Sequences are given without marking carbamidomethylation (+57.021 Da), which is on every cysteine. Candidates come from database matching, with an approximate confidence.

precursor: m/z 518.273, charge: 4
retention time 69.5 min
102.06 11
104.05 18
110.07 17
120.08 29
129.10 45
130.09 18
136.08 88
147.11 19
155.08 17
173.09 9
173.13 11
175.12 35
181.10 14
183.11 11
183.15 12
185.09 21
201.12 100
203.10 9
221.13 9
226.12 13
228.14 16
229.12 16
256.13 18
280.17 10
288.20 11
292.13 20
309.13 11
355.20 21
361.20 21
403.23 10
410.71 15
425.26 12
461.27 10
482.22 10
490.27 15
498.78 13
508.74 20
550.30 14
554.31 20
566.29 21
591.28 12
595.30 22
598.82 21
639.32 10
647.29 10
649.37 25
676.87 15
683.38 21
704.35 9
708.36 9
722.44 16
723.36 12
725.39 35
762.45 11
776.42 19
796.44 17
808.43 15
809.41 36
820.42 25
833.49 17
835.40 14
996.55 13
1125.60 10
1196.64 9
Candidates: none found
Measured neutral mass: 2069.063 Da

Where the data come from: The sample under study is from Dreissena rostriformis bugensis. Sample conditions: material: digestive gland. The digestion used trypsin. For these measurements the instrument was Q Exactive HF-X.